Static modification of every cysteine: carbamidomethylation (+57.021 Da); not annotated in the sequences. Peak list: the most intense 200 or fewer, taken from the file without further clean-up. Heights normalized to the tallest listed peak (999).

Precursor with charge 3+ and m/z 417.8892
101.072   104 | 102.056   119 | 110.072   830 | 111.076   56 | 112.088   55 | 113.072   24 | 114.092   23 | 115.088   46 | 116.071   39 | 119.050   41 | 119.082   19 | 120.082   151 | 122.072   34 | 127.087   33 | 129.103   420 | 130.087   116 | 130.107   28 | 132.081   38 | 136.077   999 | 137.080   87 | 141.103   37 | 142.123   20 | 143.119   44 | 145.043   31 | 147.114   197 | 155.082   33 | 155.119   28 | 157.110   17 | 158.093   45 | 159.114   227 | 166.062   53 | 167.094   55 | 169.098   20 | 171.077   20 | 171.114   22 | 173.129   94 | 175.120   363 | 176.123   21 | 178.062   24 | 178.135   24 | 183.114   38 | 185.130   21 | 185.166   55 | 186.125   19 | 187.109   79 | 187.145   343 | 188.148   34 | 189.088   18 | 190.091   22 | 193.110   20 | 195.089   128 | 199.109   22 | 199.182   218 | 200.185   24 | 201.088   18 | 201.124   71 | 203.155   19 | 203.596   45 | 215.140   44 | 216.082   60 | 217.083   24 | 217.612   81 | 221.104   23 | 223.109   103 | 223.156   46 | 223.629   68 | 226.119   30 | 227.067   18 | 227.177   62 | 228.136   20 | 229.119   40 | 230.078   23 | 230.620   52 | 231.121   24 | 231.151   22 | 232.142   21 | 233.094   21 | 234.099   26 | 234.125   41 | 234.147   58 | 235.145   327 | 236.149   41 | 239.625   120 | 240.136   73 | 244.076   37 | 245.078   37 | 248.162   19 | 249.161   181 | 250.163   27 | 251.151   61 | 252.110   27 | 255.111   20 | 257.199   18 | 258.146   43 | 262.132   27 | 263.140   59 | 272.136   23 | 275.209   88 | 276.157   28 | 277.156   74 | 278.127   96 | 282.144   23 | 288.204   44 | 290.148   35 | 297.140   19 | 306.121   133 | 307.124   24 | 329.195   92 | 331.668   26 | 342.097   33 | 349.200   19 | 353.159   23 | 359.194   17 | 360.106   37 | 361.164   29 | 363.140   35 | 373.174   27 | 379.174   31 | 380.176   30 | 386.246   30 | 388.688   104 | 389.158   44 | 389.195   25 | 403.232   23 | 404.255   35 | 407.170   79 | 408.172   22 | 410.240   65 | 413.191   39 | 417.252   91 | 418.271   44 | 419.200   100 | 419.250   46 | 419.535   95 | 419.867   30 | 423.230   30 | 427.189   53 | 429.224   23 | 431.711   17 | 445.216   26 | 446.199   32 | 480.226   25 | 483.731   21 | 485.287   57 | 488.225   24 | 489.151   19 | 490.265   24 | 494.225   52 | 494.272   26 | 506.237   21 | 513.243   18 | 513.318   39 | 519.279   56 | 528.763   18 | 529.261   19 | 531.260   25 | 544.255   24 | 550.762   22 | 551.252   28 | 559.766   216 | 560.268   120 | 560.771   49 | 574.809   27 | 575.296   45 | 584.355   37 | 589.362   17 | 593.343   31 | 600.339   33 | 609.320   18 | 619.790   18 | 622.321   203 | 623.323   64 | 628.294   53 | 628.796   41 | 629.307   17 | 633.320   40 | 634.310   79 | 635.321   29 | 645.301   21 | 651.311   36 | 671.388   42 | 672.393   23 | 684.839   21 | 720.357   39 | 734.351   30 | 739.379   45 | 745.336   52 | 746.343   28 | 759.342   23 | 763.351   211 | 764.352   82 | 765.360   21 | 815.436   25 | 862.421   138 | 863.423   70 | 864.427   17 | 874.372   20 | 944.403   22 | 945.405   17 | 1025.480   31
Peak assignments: 147.114 y1, 275.209 y2, 404.255 y3, 519.279 y4, 634.310 y5, 763.351 y6, 862.421 y7, 431.711 y7++, 1025.480 y8, 513.243 y8++, 227.177 b2, 129.103 y1-H2O, 130.087 y1-NH3, 257.199 y2-H2O, 386.246 y3-H2O, 745.336 y6-H2O, 373.174 y6-H2O++, 600.339 b5-H2O, 199.182 a2, 342.097 internal EDD-H2O, 360.106 internal EDD, 489.151 internal EDDE, 102.056 imm. E, 136.077 imm. Y, 130.107 y1-H2O 13C, 137.080 imm. Y 13C, 200.185 a2 13C, 746.343 y6-H2O 13C, 764.352 y6 13C, 765.360 y6 13C2, 863.423 y7 13C, 864.427 y7 13C2
What it could be:
1) ILYVEDDEKK (0.99)
Calculated mass: 1250.6394 Da | Precursor error: +5.1 ppm | Bond coverage: 8 of 9 | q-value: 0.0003 | Protein: ATP-dependent RNA helicase DED1 (DED1, Q5A4E2) | Taxon: Candida albicans | Precursor neutral mass: 1250.646 Da | Residues whose order the peaks leave open: none

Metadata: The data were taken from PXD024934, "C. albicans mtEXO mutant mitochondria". Organism: Candida albicans. The sample was digested using trypsin. Recorded with HCD fragmentation (instrument: LTQ Orbitrap Elite).